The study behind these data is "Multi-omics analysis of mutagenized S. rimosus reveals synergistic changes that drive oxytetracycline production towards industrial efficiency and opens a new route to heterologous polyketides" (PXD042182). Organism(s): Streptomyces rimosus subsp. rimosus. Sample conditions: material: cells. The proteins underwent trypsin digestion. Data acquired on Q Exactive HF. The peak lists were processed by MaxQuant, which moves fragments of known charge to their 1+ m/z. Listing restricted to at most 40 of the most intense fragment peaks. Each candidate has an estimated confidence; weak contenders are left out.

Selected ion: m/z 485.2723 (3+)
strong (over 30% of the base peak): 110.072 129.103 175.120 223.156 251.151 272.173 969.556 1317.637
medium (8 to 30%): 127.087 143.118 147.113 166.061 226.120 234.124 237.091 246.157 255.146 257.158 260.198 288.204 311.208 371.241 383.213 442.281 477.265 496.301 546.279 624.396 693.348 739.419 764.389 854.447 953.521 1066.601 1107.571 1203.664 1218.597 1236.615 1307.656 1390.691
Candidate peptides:
#1 LHHLVDDKLHAR | very strong
PTMs: none | Molecular formula: C64H104N22O17 | Explained intensity: 43% | Cleavages seen: 10 of 11 | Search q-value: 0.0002 | From protein: DNA-directed RNA polymerase subunit beta (rpoB, A0ABY3Z409) | Location: 1017-1028 | Organism: Streptomyces rimosus | Precursor neutral mass: 1452.795 Da
Identified fragments:
* 110.072 = immonium H
* 175.120 = y1
* 251.151 = b2
* 223.156 = a2
* 1203.664 = y10
* 383.213 = y3
* 953.521 = y8
* 496.301 = y4
* 739.419 = y6
* 854.447 = y7
* 1066.601 = y9
* 246.157 = y2
* 624.396 = y5
* 477.265 = y8 2+